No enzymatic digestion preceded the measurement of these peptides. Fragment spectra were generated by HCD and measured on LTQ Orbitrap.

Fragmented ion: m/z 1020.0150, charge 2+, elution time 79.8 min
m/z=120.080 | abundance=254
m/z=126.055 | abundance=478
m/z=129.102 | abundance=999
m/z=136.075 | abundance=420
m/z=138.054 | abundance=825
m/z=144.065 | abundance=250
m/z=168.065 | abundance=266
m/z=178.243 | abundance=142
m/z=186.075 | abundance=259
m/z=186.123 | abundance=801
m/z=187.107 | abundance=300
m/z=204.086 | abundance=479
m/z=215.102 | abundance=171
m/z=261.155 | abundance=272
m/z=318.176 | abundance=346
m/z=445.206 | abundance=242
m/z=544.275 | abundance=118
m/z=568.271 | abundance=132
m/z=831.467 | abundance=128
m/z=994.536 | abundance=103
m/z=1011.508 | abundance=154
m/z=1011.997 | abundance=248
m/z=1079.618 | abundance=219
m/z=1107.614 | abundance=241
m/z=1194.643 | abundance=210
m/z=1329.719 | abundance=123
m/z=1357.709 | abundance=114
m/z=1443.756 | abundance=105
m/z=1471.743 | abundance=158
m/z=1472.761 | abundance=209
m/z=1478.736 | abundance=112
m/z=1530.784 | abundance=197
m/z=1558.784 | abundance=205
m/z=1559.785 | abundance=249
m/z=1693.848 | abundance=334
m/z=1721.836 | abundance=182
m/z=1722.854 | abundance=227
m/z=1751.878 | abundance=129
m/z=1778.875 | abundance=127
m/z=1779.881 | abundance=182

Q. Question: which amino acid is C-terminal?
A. Residue: asparagine (N).

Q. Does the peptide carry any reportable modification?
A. No, none to report.

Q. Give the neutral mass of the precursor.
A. The neutral mass is 2038.015 Da, from (m/z − 1.00728) × 2.

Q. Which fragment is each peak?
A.
  261.155 y2 +KN
  318.176 y3 +G
  568.271 y5 +SY
  215.102 b2 +DV
  831.467 b7
  994.536 b8 +Y
  1107.614 b9 +I
  1194.643 b10 +S
  1357.709 b11 +Y
  1471.743 b12 +N
  1558.784 b13 +S
  1721.836 b14 +Y
  1778.875 b15 +G
  1559.785 y13-NH3
  445.206 b4-H2O
  544.275 b5-H2O
  187.107 a2
  1079.618 a9
  1329.719 a11
  1443.756 a12
  1530.784 a13
  1693.848 a14
  120.080 imm(F)
  136.075 imm(Y)
  1722.854 b14 iso1
  1779.881 b15 iso1

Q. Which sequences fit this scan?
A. DVFTVIRYISYNSYGKN
Confidence in the match: almost certain, 99%

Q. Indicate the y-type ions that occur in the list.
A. y2, y3 and y5.

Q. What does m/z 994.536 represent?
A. The peak at m/z 994.536 belongs to b8, i.e. the first 8 residues (DVFTVIRY), charge 1+.

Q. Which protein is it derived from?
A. Glutamyl aminopeptidase (ENPEP, Q07075), residues 849 to 865.

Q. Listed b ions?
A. b2, b7, b8, b9, b10, b11, b12, b13, b14 and b15.